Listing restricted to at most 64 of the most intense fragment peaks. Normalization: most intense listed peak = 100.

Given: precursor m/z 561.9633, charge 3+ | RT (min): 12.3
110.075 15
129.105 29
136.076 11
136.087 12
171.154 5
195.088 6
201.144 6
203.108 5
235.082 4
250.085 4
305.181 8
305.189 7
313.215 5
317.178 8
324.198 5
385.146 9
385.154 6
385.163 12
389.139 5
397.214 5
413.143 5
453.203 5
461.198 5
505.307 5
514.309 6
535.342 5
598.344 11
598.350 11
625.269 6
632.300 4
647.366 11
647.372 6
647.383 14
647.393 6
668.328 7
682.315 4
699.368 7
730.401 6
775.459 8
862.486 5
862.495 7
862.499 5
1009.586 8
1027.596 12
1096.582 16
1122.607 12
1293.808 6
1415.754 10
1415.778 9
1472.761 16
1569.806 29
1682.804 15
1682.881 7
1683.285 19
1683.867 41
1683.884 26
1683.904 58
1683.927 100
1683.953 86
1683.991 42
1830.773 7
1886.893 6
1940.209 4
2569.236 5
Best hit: NPGGYVAYSKAATVTGK - 0.99
Calculated mass: 1682.8628 Da
Precursor mass error: +3.1 ppm
Intensity explained: 25%
Protein: Transferrin receptor protein 1 (TFRC, P02786)
Protein positions: 215-231
Species: Homo sapiens
Assigned peaks:
m/z 305.18: y3
m/z 505.31: y5
m/z 647.37: y7
m/z 324.20: y7 2+
m/z 775.46: y8
m/z 862.50: y9
m/z 1096.58: y11
m/z 598.34: y12 2+
m/z 1415.75: y14
m/z 1472.76: y15
m/z 1569.81: y16
m/z 129.11: y1-H2O
m/z 699.37: y14-H2O 2+
m/z 632.30: b13-NH3 2+
m/z 1683.87: p
m/z 136.08: imm Y

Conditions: This sample is of Homo sapiens origin. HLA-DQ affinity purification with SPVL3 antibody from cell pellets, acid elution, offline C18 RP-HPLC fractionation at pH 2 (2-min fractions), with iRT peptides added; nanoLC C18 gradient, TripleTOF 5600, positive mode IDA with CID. Sample conditions: run type: fraction series; strain: IHW09100; material: HLA-homozygous B lymphoblastoid cells; medium: RPMI with 15% fetal bovine serum and sodium pyruvate; extract: HLA-DQ-bound peptides (SPVL3 antibody affinity eluate); fraction: RP-HPLC fraction 19. Digestion: none; peptides measured without protease treatment. For these measurements the instrument was TripleTOF 5600.